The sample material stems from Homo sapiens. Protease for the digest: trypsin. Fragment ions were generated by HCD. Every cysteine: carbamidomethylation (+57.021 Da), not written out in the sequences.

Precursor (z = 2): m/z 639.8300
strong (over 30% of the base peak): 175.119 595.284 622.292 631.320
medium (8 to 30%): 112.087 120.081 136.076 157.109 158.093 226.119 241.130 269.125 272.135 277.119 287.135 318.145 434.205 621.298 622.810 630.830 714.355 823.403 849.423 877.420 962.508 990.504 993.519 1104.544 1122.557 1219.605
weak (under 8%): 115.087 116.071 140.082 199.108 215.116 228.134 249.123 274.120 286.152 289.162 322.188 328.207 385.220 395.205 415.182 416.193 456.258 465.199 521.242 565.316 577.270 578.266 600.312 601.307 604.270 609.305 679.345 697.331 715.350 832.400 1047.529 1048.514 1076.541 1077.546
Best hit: REGLGSNYLGGR
Est. probability: 0.99
Modified residues: none | Calculated mass: 1277.6476 Da | Precursor mass error: -1.7 ppm | Explained intensity: 60% | Cleavages seen: 9 of 11 | Protein: FAD-dependent oxidoreductase domain-containing protein 1 (FOXRED1, Q96CU9) | Protein positions: 352-363 | Organism: Homo sapiens | Precursor neutral mass: 1277.645 Da
Ion assignments:
175.119: y1
289.162: y3
565.316: y5
823.403: y8
993.519: y10
1122.557: y11
286.152: b2
456.258: b4
600.312: b6
714.355: b7
877.420: b8
990.504: b9
1047.529: b10
1104.544: b11
157.109: y1-H2O
158.093: y1-NH3
215.116: y2-NH3
272.135: y3-NH3
385.220: y4-NH3
269.125: b2-NH3
697.331: b7-NH3
849.423: a8
962.508: a9
630.830: prec-H2O 2+
631.320: prec-NH3 2+
228.134: int(GLG)
112.087: imm R-NH3
136.076: imm Y